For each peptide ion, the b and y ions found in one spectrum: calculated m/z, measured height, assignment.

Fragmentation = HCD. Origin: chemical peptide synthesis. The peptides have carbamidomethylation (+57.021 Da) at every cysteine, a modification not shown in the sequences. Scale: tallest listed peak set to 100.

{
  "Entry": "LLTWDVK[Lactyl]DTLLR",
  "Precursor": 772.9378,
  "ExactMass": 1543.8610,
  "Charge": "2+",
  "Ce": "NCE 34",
  "MZ": [175.119,227.175,288.203,328.223,401.287,502.335,617.362,817.478,916.546,1031.573,1217.652,1318.700],
  "height": [58.0,48.6,13.0,12.7,5.0,34.0,22.3,64.8,62.3,100.0,54.5,59.9],
  "ann": ["y1","b2","y2","b3","y3","y4","y5","y6","y7","y8","y9","y10"]
}

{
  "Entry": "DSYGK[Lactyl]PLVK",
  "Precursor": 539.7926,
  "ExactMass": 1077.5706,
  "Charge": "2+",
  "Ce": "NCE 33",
  "MZ": [147.113,203.066,246.181,328.721,357.231,359.265,366.130,423.151,438.763,456.318,656.434,713.456,876.519],
  "height": [18.8,13.5,14.4,1.0,1.1,2.5,1.6,0.8,18.7,84.9,15.0,100.0,32.3],
  "ann": ["y1","b2","y2","y5^2","y6^2","y3","b3","b4","y7^2","y4","y5","y6","y7"]
}

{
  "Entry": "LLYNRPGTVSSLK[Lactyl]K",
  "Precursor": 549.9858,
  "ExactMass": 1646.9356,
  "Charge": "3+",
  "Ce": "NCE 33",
  "MZ": [147.113,227.175,347.229,460.313,547.345,572.838,629.859,634.377,660.383,711.391,733.445,767.933,814.457,915.505,988.567,1188.637],
  "height": [11.7,11.1,20.9,4.7,3.9,1.9,12.2,9.9,0.6,100.0,1.3,25.8,0.9,1.6,8.0,4.4],
  "ann": ["y1","b2","y2","y3","y4","y10^2","y11^2","y5","b5","y12^2","y6","y13^2","b7","b8","y9","b11"]
}